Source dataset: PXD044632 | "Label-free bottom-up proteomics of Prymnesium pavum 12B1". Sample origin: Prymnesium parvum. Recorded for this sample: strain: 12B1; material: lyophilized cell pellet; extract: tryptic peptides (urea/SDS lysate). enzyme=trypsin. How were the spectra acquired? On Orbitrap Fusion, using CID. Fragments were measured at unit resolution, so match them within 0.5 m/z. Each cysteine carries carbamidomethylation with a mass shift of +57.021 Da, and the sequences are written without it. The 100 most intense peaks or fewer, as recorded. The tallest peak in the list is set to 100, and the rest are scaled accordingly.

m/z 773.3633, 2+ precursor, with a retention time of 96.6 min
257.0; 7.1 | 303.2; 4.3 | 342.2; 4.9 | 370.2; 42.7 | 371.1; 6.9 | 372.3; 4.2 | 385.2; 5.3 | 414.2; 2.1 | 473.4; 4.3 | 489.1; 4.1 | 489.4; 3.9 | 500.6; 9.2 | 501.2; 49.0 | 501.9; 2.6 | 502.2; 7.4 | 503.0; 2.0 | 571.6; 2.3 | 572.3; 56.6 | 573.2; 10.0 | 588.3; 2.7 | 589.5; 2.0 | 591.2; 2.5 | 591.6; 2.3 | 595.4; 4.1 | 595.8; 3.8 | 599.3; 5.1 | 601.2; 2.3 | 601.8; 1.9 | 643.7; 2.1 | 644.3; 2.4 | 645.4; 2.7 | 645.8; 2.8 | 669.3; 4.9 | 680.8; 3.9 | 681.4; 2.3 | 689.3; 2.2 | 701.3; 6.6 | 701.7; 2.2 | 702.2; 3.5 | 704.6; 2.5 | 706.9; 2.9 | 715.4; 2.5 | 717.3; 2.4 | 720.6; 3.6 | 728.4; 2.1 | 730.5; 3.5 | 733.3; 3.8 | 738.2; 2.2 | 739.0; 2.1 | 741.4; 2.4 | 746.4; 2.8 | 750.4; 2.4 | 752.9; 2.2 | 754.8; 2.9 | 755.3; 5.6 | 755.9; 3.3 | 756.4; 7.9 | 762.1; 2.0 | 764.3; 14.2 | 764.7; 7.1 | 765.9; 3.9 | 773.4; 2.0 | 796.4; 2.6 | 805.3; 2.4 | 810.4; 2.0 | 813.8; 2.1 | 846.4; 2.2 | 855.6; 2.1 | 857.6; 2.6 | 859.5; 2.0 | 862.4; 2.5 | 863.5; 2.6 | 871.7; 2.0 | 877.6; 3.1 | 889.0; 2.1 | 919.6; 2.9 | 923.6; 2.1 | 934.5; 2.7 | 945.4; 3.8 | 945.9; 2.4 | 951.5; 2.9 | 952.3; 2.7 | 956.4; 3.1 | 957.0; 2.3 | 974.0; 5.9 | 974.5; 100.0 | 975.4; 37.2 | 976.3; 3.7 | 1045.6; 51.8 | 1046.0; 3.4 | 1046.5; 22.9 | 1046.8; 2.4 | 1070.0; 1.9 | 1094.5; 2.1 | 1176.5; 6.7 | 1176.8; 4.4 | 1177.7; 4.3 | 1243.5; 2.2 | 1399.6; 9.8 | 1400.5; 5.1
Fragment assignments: 257.0 (b2), 303.2 (y3), 342.2 (a3), 370.2 (b3), 371.1 (b3 isotope), 414.2 (y4-H2O), 489.4 (y5), 501.2 (b4), 572.3 (b5), 573.2 (b5 isotope), 669.3 (b6), 764.3 (prec-H2O 2+), 859.5 (y8-H2O), 956.4 (y9-H2O), 974.5 (y9), 975.4 (y9 isotope), 1045.6 (y10), 1176.5 (y11), 1243.5 (b11), 1399.6 (b13), 1400.5 (b13 isotope)
Assignment: [+27.9949]-EVIMAPDCIGEGVK, 0.90
Modified residues: formylation on the N-terminus
Molecular formula: C65H108N16O23S2
Mass error: -6.1 ppm
Matched intensity: 61%
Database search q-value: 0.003
From protein: Phosphoglycerate kinase (AB1Y20_022475, A0AB34JJ34)
Order taken from the database: E1-V2, D7-I9, G10-E11, G12-V13